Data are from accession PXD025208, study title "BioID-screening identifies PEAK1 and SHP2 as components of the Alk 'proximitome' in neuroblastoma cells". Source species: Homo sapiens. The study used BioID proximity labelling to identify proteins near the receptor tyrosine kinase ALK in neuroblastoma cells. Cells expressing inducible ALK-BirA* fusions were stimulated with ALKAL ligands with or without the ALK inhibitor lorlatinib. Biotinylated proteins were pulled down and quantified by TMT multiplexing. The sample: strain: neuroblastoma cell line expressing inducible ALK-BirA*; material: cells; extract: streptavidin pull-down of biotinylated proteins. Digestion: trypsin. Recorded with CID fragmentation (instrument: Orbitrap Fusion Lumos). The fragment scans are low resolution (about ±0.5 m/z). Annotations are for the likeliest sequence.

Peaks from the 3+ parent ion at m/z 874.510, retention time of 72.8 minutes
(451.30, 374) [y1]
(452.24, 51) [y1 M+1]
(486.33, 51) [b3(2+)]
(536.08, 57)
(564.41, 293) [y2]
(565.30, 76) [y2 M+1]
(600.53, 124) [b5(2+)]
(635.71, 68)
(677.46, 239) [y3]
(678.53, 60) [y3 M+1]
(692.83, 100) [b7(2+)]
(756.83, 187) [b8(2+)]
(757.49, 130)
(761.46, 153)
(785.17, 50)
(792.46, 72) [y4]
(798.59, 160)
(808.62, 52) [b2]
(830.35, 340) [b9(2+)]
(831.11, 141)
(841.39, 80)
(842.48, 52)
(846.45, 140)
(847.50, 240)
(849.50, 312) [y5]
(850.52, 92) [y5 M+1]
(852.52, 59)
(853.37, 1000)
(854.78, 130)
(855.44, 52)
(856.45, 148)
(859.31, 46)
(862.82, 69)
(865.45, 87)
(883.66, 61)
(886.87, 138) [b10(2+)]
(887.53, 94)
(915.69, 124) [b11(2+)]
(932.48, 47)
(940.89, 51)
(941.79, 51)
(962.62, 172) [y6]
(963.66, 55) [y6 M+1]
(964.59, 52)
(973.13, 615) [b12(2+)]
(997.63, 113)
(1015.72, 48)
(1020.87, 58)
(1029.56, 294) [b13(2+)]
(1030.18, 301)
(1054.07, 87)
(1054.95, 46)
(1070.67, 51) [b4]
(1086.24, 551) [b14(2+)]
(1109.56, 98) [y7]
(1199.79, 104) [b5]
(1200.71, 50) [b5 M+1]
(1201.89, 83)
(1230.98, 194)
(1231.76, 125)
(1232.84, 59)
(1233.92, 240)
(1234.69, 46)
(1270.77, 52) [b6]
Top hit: (+304.21)-K(+304.21)AYVEANQM(+15.99)LGDLIK(+304.21)
How sure: 0.99
Modified residues: a TMTpro tag on the N-terminus, a TMTpro tag on K1, oxidation on M9 and a TMTpro tag on K15; Cleavages seen: 13 of 14; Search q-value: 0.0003; Protein's organism: Homo sapiens; Precursor neutral mass: 2620.508 Da; Residues the ladder does not order: K1-A2